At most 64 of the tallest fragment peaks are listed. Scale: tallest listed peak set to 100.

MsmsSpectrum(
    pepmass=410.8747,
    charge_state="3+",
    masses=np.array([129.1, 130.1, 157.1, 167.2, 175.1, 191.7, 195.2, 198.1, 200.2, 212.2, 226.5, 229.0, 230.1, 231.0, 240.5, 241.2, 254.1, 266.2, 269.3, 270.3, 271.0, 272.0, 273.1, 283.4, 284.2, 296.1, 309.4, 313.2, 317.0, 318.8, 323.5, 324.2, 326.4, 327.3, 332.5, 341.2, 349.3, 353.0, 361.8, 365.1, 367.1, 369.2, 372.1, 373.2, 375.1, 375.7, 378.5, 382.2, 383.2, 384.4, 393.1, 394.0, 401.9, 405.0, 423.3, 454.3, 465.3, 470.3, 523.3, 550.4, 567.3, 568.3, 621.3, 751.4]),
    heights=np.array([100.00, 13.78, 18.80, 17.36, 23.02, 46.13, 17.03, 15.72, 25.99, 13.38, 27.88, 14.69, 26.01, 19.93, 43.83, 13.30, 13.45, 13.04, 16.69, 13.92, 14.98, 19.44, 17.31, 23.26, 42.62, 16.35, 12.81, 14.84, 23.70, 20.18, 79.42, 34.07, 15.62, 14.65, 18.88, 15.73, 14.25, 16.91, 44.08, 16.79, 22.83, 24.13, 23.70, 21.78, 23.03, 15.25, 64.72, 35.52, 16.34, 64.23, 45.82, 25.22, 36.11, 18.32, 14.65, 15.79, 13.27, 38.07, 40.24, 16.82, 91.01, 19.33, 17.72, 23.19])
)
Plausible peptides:
* RRS[Phospho]PSPPPTR 95%
* RRSPS[Phospho]PPPTR 5%
Chemical formula: C48H84N19O17P
Theoretical neutral mass: 1229.6030 Da
Precursor error: -0.6 ppm
Explained intensity: 35%
Backbone bonds with an ion: 5 of 9
Neutral mass: 1229.602 Da
Fragment matches, taking the likeliest candidate: a1 (129.1); y1-H2O or b2²⁺ (157.1); y1 (175.1); b3-H3PO4²⁺ (191.7); b4-H3PO4²⁺ or b3²⁺ (240.5); y5²⁺ (284.2); b2 (313.2); b6-H3PO4²⁺ or b5²⁺ (332.5); precursor-H3PO4³⁺ (378.5); b3-H3PO4 (382.2); precursor-H2O³⁺ (405.0); y4 (470.3); y5 (567.3); y5 iso1 (568.3); y7 (751.4)

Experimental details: Biological source: Homo sapiens. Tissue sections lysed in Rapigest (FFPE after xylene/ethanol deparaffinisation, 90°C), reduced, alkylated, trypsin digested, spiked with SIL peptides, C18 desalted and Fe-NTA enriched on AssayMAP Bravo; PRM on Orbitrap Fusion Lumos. MS instrument: Orbitrap Fusion Lumos. Fragment masses are of low resolution, good to about 0.5 m/z.